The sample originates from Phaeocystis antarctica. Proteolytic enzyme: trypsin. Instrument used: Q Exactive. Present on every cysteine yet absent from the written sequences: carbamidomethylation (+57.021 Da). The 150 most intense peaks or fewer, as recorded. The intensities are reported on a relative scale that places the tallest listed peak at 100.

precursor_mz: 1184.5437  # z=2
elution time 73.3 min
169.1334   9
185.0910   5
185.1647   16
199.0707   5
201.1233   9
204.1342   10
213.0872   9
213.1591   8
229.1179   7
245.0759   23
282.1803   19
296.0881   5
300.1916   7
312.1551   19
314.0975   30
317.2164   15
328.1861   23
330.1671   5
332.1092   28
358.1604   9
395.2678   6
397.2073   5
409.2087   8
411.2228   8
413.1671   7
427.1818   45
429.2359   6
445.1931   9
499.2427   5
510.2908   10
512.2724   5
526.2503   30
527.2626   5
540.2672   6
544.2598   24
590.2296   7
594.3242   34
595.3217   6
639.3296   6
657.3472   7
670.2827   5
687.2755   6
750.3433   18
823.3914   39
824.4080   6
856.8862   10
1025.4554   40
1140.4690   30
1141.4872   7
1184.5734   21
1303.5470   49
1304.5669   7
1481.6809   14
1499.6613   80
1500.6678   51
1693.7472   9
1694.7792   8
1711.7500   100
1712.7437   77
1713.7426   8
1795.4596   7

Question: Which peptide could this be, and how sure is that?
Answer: VLDESLPDPVYDSDGGDGGYLGK (high, 99%)

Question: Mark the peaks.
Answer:
185.0910 int(PD-CO)
185.1647 a2
201.1233 int(SL)
204.1342 y2
213.0872 int(PD)
213.1591 b2
229.1179 int(LD)
245.0759 int(DE)
300.1916 a3
312.1551 int(DPV)
314.0975 int(DES-H2O)
317.2164 y3
328.1861 b3
330.1671 int(ESL)
332.1092 int(DES)
358.1604 int(LDE)
409.2087 int(PDPV)
445.1931 int(LDES)
526.2503 b5-H2O
544.2598 b5
594.3242 y6
639.3296 b6-H2O
657.3472 b6
750.3433 y15^2
823.3914 y9
1025.4554 y11
1140.4690 y12
1303.5470 y13
1499.6613 y15
1500.6678 y15 iso1
1693.7472 y17-H2O
1711.7500 y17
1712.7437 y17 iso1
1713.7426 y17 iso2

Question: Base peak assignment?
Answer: m/z 1711.7500: y17, the last 17 residues (PDPVYDSDGGDGGYLGK), charge 1+.

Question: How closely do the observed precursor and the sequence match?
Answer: Calculated m/z: 1184.5450; error: -1.1 ppm.

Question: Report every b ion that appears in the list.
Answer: b2, b3, b5 and b6.

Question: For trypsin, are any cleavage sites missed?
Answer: There are none.